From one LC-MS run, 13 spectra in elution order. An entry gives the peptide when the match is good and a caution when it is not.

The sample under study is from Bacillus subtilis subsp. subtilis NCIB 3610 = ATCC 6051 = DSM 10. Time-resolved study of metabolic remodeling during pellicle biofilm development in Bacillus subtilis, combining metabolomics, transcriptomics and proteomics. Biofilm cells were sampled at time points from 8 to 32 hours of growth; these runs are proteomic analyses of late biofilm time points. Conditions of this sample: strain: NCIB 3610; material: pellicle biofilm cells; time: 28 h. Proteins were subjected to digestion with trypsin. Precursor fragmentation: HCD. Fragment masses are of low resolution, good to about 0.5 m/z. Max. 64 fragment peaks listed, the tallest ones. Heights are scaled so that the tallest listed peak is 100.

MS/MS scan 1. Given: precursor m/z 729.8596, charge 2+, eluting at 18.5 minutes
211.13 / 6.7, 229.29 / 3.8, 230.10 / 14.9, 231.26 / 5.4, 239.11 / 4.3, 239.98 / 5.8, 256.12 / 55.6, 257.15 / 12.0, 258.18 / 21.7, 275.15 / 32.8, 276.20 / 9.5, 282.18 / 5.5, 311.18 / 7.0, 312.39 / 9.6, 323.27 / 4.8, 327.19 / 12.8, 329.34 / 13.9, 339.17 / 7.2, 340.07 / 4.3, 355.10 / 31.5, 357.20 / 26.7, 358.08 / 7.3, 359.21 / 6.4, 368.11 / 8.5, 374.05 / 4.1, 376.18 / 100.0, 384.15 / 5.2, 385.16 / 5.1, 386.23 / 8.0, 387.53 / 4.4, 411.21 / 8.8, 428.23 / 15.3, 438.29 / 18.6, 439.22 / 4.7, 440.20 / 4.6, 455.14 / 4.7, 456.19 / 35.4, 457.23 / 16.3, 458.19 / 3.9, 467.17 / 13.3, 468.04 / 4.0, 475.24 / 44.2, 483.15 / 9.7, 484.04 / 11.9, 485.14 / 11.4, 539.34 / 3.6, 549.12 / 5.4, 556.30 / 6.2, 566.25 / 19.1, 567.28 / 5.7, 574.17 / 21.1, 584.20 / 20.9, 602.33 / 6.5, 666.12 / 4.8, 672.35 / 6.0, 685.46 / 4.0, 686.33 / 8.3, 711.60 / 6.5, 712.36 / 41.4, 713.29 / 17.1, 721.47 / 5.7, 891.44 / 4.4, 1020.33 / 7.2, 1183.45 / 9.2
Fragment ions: 891.44 y8; 428.23 b7++; 329.34 y6-H2O++; 411.21 a3; 258.18 b2-H2O or y2-H2O; 276.20 y2 or b2; 1183.45 y10 or b10
Sequence: KFYETDAAKEEK [0.90]
Monoisotopic mass: 1457.7038 Da; Precursor error: +0.6 ppm; Intensity explained: 10%; Organism: Bacillus subtilis; Neutral mass: 1457.705 Da; Residues whose order the peaks leave open: K1-E4, T5-A7, A8-K12

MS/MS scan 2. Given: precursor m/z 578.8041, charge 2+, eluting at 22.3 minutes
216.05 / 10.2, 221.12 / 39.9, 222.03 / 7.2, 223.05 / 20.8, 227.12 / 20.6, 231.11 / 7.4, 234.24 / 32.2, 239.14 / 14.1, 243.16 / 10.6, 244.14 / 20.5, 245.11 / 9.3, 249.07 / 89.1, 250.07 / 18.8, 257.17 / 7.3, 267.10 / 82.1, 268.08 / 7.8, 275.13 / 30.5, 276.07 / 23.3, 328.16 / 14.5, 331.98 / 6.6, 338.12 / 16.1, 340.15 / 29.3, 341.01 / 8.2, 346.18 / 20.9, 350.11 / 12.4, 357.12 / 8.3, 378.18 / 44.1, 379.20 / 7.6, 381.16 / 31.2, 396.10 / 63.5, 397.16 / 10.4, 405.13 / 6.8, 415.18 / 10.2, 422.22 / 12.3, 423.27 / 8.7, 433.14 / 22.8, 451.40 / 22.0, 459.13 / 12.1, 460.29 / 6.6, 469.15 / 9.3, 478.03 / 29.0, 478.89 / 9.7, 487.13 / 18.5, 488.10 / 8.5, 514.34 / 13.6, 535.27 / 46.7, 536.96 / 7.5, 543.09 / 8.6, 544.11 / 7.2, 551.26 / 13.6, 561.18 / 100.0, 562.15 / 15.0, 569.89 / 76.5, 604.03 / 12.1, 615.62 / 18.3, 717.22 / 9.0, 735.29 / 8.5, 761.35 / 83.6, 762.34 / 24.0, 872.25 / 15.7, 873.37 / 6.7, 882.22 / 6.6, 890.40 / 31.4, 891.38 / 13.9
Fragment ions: 275.13 y2 +KK; 422.22 y3 +F; 535.27 y4 +L; 761.35 y6 +PE; 381.16 y6++; 890.40 y7 +E; 514.34 y8++ +H; 267.10 b2 +EH; 396.10 b3 +E; 735.29 b6 +PEL; 882.22 b7 +F; 257.17 y2-H2O; 405.13 y3-NH3; 249.07 b2-H2O; 717.22 b6-H2O; 239.14 a2; 569.89 precursor-H2O++; 397.16 b3 isotope; 762.34 y6 isotope; 891.38 y7 isotope
Sequence: EHEPELFKK [0.99]
Monoisotopic mass: 1155.5924 Da; Precursor error: +1.1 ppm; Intensity explained: 47%; Organism: Bacillus subtilis; Neutral mass: 1155.594 Da; Residues whose order the peaks leave open: P4-E5

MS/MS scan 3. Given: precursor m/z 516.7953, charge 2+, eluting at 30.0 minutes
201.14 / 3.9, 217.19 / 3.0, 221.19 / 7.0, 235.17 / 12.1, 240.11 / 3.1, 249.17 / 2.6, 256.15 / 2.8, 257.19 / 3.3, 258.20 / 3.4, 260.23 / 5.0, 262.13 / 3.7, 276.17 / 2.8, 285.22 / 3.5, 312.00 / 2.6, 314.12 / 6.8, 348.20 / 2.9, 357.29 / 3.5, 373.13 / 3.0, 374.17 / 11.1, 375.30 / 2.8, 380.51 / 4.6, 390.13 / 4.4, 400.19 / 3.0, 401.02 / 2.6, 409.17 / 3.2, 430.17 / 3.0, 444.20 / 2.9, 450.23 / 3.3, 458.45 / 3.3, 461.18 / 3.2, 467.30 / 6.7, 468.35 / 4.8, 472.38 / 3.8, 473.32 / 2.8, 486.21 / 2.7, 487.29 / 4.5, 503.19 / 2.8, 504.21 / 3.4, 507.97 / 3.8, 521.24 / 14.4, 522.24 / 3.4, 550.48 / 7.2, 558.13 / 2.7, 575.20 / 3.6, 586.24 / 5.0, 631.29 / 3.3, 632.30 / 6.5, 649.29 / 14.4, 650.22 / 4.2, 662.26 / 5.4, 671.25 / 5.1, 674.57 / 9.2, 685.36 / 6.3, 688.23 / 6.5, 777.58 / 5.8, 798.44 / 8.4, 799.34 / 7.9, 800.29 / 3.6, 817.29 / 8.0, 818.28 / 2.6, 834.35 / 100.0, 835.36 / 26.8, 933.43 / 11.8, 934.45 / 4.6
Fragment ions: 260.23 y2 +IK; 374.17 y3 +N; 521.24 y4 +F; 649.29 y5 +Q; 834.35 y7 +GQ; 933.43 y8 +V; 256.15 b3 +VVG; 504.21 y4-NH3; 632.30 y5-NH3; 817.29 y7-NH3; 375.30 y3 isotope; 522.24 y4 isotope; 650.22 y5 isotope; 818.28 y7-NH3 isotope; 835.36 y7 isotope; 934.45 y8 isotope
Sequence: VVGQQFNIK [0.99]
Monoisotopic mass: 1031.5764 Da; Precursor error: -0.3 ppm; Intensity explained: 51%; Organism: Bacillus subtilis; Neutral mass: 1031.576 Da; Residues whose order the peaks leave open: I8-K9

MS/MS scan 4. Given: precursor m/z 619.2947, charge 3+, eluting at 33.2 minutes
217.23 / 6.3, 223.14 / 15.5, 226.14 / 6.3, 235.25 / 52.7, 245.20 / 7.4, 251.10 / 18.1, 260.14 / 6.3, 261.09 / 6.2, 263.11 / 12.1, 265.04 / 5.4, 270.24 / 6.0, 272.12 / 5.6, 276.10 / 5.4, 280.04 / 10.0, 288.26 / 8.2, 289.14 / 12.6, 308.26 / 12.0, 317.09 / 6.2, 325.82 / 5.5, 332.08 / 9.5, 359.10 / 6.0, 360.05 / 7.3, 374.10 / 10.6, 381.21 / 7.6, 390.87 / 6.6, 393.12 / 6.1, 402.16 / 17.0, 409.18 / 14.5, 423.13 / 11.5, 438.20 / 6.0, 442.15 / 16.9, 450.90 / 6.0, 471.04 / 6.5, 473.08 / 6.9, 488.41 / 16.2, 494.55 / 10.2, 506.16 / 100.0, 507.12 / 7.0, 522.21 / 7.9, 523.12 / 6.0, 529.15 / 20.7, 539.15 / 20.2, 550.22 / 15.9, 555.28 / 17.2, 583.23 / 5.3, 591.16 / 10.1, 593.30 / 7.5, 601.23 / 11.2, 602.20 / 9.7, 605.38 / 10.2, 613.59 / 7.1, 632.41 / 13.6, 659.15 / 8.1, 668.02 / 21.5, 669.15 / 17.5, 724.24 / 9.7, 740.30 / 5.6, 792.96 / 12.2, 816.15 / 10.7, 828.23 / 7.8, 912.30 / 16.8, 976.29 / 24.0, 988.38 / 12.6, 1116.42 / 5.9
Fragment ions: 289.14 y2 +NR; 402.16 y3 +L; 539.15 y4 +H; 270.24 y4++; 828.23 y6 +C(+57.02)E; 988.38 y7 +C(+57.02); 494.55 y7++; 1116.42 y8 +Q; 632.41 y9++ +F; 668.02 y10++ +A; 724.24 y11++ +L; 792.96 y12++ +H; 529.15 y12+++; 409.18 b4; 593.30 b6 +LA; 740.30 b7 +F; 381.21 a4; 506.16 b9-H2O++ or b9-NH3++
Sequence: TGIHLAFQC(+57.02)C(+57.02)EHLNR [0.99]
Monoisotopic mass: 1854.8618 Da; Precursor error: +0.3 ppm; Intensity explained: 38%; Organism: Bacillus subtilis; Neutral mass: 1854.862 Da; Residues whose order the peaks leave open: T1-I3, C10-E11, N14-R15

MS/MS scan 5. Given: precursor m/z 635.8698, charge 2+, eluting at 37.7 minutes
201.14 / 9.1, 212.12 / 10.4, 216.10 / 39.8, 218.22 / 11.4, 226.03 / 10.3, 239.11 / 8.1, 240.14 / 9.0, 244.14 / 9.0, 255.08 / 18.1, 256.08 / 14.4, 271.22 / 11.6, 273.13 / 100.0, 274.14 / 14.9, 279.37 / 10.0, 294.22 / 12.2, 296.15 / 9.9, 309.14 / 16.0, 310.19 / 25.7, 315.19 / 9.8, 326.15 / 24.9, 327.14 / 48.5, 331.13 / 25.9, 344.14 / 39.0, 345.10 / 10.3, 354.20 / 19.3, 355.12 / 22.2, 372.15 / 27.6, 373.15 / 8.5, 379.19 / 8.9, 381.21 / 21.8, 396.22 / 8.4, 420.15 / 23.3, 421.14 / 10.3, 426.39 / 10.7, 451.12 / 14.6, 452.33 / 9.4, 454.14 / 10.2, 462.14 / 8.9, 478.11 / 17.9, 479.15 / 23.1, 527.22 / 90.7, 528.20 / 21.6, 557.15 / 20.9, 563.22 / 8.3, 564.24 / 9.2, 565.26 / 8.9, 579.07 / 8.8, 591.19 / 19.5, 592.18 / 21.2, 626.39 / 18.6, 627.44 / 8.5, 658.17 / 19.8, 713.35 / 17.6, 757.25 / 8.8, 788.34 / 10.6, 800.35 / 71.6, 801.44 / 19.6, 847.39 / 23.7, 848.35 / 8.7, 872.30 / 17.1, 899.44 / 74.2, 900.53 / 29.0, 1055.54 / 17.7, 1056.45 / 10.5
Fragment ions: 218.22 y2 +AK; 331.13 y3 +L; 527.22 y5 +PV; 626.39 y6 +V; 713.35 y7 +S; 800.35 y8 +S; 899.44 y9 +V; 1055.54 y11 +GV; 216.10 b2 +TN; 273.13 b3 +G; 372.15 b4 +V; 255.08 b3-H2O; 354.20 b4-H2O; 355.12 b4-NH3; 454.14 b5-NH3; 344.14 a4; 373.15 b4 isotope; 528.20 y5 isotope; 627.44 y6 isotope; 801.44 y8 isotope; 900.53 y9 isotope; 1056.45 y11 isotope
Sequence: TNGVVSSVPVLAK [0.90]
Monoisotopic mass: 1269.7293 Da; Precursor error: -3.3 ppm; Intensity explained: 54%; Organism: Bacillus subtilis; Neutral mass: 1269.725 Da; Residues whose order the peaks leave open: T1-N2, P9-V10, A12-K13

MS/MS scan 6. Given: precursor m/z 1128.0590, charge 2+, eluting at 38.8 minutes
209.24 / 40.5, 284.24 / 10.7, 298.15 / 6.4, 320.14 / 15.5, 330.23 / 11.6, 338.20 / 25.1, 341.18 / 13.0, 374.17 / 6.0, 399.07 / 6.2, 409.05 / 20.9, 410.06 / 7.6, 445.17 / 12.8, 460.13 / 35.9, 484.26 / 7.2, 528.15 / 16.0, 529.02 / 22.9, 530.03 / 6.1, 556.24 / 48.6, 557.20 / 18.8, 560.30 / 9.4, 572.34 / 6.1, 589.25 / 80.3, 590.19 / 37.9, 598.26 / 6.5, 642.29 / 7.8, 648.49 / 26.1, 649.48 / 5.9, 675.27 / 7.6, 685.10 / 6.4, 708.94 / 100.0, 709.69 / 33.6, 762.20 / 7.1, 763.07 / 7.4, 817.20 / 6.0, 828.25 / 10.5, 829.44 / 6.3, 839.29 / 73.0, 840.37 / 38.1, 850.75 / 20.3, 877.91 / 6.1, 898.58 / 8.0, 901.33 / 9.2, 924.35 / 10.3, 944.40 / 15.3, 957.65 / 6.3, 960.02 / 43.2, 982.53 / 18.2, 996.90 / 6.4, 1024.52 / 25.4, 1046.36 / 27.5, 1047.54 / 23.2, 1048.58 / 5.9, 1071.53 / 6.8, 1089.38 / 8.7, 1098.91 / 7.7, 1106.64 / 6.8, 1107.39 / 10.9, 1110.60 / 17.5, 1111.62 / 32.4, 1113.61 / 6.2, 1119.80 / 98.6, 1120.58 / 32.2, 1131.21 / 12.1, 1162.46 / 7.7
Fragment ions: 460.13 y4; 589.25 y5 +E; 817.20 y7 +ID; 1046.36 y10 +SAA; 708.94 y13++ +VRD; 850.75 y16++ +PAD; 924.35 y17++ +F; 209.24 b2 +HA; 338.20 b3 +E; 409.05 b4 +A; 556.24 b5 +F; 839.29 b8 +PAD; 330.23 y3-NH3; 320.14 b3-H2O; 528.15 a5; 1119.80 precursor-NH3++; 410.06 b4 isotope; 557.20 b5 isotope; 590.19 y5 isotope; 840.37 b8 isotope; 1047.54 y10 isotope
Sequence: HAEAFPADVRDSAAIDEITAR [0.99]
Monoisotopic mass: 2254.0978 Da; Precursor error: +2.5 ppm; Intensity explained: 59%; Organism: Bacillus subtilis; Neutral mass: 2254.103 Da; Residues whose order the peaks leave open: H1-A2, P6-D8, V9-D11, S12-A14, I15-D16, I18-R21

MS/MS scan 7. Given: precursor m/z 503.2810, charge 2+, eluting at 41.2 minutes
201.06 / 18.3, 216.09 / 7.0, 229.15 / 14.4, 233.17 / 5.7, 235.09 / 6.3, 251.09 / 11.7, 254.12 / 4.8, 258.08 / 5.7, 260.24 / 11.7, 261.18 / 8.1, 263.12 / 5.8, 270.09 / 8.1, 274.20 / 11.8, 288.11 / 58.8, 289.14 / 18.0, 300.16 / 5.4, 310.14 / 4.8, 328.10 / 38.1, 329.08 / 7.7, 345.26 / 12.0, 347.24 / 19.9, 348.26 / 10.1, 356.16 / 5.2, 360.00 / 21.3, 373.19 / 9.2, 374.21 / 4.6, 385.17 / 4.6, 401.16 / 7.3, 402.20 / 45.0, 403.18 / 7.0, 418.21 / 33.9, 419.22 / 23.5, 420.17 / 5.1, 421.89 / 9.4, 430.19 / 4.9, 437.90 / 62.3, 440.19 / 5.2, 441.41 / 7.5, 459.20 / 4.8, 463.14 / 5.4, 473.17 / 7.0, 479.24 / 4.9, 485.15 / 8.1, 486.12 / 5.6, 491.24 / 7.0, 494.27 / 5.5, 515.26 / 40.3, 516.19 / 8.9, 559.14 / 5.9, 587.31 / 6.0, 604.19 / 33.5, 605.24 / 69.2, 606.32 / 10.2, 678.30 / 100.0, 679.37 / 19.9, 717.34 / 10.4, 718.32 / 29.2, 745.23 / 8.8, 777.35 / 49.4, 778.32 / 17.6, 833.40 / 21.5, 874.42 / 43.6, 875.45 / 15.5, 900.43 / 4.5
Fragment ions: 345.26 y3 +LGR; 402.20 y4 +G; 515.26 y5 +I; 258.08 y5++; 678.30 y6 +Y; 777.35 y7 +V; 874.42 y8 +P; 437.90 y8++; 229.15 b2 +MP; 328.10 b3 +V; 491.24 b4 +Y; 604.19 b5 +I; 385.17 y4-NH3; 310.14 b3-H2O; 473.17 b4-H2O; 201.06 a2; 300.16 a3; 463.14 a4; 494.27 precursor-H2O++; 403.18 y4 isotope; 516.19 y5 isotope; 679.37 y6 isotope; 778.32 y7 isotope; 875.45 y8 isotope
Sequence: MPVYIGLGR [0.99]
Monoisotopic mass: 1004.5477 Da; Precursor error: -0.3 ppm; Intensity explained: 52%; Organism: Bacillus subtilis; Neutral mass: 1004.547 Da; Residues whose order the peaks leave open: L7-R9

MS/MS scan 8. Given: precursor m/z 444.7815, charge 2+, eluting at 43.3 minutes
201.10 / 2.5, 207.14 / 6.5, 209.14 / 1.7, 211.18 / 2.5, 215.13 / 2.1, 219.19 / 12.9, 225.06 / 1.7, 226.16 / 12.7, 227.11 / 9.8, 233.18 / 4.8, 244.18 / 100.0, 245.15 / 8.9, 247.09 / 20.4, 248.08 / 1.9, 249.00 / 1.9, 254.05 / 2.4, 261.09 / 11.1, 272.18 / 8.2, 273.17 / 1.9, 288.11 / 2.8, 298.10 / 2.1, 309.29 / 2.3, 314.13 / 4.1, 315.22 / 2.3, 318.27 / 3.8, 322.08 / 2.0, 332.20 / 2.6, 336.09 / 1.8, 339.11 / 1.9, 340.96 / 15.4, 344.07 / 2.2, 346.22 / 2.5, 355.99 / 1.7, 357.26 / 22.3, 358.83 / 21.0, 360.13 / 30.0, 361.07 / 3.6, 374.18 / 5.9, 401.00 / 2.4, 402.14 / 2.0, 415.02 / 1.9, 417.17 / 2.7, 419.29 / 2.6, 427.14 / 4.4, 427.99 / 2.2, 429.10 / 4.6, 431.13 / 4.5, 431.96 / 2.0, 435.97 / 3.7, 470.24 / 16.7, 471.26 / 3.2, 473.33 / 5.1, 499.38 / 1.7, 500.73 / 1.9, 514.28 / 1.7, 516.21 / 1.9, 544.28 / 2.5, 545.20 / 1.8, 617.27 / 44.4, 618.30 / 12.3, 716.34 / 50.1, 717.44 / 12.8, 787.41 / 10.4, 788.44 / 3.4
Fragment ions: 357.26 y3 +LPK; 470.24 y4 +L; 617.27 y5 +F; 716.34 y6 +V; 358.83 y6++; 787.41 y7 +A; 272.18 b3 +TAV; 419.29 b4 +F; 226.16 y2-H2O; 254.05 b3-H2O; 244.18 y2 or a3; 471.26 y4 isotope; 618.30 y5 isotope; 717.44 y6 isotope; 788.44 y7 isotope
Sequence: TAVFLLPK [0.99]
Monoisotopic mass: 887.5480 Da; Precursor error: +0.5 ppm; Intensity explained: 59%; Organism: Bacillus subtilis; Neutral mass: 887.548 Da; Residues whose order the peaks leave open: L6-K8

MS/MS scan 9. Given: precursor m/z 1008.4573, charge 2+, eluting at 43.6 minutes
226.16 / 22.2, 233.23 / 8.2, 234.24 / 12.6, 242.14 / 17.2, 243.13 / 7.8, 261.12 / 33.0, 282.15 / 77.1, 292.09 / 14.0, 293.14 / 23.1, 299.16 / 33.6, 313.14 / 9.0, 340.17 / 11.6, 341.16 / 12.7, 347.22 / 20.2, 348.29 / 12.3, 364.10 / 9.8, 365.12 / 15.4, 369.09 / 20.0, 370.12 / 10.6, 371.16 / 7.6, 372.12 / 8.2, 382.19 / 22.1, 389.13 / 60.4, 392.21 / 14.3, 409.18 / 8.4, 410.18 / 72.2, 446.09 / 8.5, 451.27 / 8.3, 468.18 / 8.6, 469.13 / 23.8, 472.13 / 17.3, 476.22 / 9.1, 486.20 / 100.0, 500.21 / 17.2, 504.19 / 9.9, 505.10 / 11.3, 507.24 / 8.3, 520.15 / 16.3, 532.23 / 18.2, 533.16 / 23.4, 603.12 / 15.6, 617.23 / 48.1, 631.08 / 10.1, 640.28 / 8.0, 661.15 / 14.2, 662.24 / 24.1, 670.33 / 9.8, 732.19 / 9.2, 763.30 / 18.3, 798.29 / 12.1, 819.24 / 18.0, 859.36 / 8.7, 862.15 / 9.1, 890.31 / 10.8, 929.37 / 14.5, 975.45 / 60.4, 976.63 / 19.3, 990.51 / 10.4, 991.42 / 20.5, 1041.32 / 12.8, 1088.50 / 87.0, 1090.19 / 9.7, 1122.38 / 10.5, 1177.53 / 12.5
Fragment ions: 409.18 y3 +AYR; 763.30 y6 +LQL; 975.45 y8 +PD; 1177.53 y10 +SD; 446.09 b4; 1041.32 b9; 392.21 y3-NH3; 504.19 y4-H2O; 313.14 b3-H2O; 533.16 a5; 976.63 y8 isotope
Sequence: KSDDDMFSDPDLQLAYR [0.90]
Monoisotopic mass: 2014.8942 Da; Precursor error: +2.9 ppm; Intensity explained: 15%; Organism: Bacillus subtilis; Neutral mass: 2014.900 Da; Residues whose order the peaks leave open: K1-D4, D5-F7, S8-D9, P10-D11, L12-L14, A15-R17

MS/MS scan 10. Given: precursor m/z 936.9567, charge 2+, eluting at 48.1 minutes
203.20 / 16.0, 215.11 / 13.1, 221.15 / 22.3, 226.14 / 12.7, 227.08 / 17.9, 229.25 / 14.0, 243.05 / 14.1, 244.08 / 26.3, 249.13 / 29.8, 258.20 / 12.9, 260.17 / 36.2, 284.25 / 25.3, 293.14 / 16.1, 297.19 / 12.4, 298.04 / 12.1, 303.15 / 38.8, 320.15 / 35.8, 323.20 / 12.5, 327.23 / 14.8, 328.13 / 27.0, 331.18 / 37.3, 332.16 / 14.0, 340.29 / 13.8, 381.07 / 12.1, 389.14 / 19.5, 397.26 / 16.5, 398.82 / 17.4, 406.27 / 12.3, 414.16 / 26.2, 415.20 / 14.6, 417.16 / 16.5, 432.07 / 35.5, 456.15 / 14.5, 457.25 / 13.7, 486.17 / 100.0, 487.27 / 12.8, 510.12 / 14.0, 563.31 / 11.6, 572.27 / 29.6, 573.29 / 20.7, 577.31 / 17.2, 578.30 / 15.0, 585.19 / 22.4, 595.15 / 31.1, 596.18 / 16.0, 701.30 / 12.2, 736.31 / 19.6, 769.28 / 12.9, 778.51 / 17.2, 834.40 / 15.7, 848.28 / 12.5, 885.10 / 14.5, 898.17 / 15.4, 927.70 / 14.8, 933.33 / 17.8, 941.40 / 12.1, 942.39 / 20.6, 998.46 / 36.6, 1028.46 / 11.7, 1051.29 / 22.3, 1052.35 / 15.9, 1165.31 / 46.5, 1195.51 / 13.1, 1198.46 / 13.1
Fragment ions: 303.15 y2 +KR; 701.30 y6; 848.28 y7 +M(+15.99); 1195.51 y10 +TMD; 249.13 b2 +TF; 320.15 b3 +A; 221.15 a2
Sequence: TFAVC(+57.02)VTMDM(+15.99)LGLDKR [0.75] or TFAVC(+57.02)VTM(+15.99)DMLGLDKR [0.10]
The site of the modification is ambiguous.
Organism: Bacillus subtilis; Neutral mass: 1871.899 Da

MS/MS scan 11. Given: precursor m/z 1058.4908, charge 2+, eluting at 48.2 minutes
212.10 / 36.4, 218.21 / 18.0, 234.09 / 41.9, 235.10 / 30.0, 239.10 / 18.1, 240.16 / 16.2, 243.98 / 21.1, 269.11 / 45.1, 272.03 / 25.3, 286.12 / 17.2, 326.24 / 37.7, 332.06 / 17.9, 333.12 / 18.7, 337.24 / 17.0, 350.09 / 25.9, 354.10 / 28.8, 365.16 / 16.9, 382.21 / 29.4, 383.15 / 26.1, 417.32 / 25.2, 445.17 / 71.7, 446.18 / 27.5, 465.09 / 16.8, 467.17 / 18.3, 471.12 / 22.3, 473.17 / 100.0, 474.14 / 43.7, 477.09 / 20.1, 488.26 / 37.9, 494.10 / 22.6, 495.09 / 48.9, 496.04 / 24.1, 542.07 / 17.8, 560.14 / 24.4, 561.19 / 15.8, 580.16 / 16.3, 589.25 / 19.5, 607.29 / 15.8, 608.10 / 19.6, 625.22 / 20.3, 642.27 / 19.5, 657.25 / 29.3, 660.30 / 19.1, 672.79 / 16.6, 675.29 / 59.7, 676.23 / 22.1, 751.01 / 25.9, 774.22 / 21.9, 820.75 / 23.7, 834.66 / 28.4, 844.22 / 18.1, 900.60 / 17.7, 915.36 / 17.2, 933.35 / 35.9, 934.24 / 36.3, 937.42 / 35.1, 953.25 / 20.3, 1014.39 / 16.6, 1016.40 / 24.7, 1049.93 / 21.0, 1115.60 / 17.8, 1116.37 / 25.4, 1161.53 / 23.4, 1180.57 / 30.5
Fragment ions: 234.09 y2 +SK; 333.12 y3 +V; 915.36 y8; 1016.40 y9 +T; 326.24 b3 +(-17.03)-QVD; 473.17 b4 +F; 560.14 b5 +S; 675.29 b6 +D; 774.22 b7 +V; 937.42 b8 +Y; 1161.53 y10-H2O; 657.25 b6-H2O; 445.17 a4; 474.14 b4 isotope; 676.23 b6 isotope
Sequence: (-17.03)-QVDFSDVYYTANHM(+15.99)IVSK [0.99]
Monoisotopic mass: 2114.9619 Da; Precursor error: +2.4 ppm; Intensity explained: 33%; Organism: Bacillus subtilis; Neutral mass: 2114.967 Da; Residues whose order the peaks leave open: Q1-D3, A11-I15, S17-K18

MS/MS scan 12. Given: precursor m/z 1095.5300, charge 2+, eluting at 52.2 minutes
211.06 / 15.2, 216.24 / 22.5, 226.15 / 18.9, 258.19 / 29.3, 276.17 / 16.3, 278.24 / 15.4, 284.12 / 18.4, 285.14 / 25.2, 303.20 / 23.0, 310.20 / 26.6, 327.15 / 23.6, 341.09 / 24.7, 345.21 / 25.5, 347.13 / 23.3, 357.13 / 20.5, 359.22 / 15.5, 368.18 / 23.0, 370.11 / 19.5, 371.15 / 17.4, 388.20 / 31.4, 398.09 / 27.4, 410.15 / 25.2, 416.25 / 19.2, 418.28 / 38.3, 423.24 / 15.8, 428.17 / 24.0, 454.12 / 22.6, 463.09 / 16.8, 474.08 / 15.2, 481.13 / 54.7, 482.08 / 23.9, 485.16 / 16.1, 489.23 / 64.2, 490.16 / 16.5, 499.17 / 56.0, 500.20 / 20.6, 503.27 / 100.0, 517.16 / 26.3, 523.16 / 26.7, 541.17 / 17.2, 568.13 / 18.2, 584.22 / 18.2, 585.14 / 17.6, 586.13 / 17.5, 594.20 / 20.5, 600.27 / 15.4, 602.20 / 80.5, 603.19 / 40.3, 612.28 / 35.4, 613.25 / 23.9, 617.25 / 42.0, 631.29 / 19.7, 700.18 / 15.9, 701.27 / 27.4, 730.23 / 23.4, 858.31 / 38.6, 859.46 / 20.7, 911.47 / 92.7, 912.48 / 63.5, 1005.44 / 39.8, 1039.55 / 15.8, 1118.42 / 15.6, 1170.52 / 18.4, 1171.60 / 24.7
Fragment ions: 278.24 y2 +MK; 503.27 y4 +PQ; 617.25 y5 +N; 730.23 y6 +I; 858.31 y8 +GA; 1005.44 y9 +F; 1118.42 y10 +I; 345.21 b3 +SQE; 474.08 b4 +E; 388.20 y3-H2O; 485.16 y4-H2O; 600.27 y5-NH3; 327.15 b3-H2O; 700.18 b6-NH3; 859.46 y8 isotope
Sequence: SQEEENINQIFGAINPQMK [0.99]
Monoisotopic mass: 2189.0423 Da; Precursor error: +1.4 ppm; Intensity explained: 24%; Organism: Bacillus subtilis; Neutral mass: 2189.045 Da; Residues whose order the peaks leave open: S1-E3, E5-Q9, G12-A13, P16-Q17, M18-K19

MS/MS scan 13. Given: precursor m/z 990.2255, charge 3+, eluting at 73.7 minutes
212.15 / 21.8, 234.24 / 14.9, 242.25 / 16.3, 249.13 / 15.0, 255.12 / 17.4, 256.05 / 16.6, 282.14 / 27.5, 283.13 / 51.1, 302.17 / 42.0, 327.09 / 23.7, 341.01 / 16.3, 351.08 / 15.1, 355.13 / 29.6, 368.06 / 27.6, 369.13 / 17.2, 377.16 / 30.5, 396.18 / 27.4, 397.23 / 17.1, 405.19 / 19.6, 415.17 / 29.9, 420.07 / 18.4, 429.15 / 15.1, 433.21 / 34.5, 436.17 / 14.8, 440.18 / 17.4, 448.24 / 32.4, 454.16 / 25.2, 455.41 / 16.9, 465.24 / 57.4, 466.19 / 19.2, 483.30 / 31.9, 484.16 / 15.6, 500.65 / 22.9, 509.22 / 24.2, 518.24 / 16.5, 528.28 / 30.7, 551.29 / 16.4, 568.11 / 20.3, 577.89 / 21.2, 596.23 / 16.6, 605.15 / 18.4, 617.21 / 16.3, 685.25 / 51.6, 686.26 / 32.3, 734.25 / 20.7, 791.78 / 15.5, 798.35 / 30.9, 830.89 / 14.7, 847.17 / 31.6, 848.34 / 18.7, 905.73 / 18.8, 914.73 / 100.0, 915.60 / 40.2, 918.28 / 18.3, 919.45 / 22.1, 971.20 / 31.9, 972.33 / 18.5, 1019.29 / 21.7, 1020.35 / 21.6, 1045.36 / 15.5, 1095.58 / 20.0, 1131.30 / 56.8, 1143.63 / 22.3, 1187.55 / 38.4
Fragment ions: 685.25 y6; 798.35 y7 +L; 577.89 y15+++; 914.73 y16++ +P; 971.20 y17++ +I; 1187.55 y21++; 483.30 b6; 596.23 b7 +I; 465.24 b6-H2O; 466.19 b6-H2O isotope
Sequence: SIGGPAILATFIPSAVVYYHLLPNDIVK [0.90]
Monoisotopic mass: 2967.6474 Da; Precursor error: +2.5 ppm; Intensity explained: 24%; Organism: Bacillus subtilis; Neutral mass: 2967.655 Da; Residues whose order the peaks leave open: S1-A6, L8-F11, S14-L21, P23-K28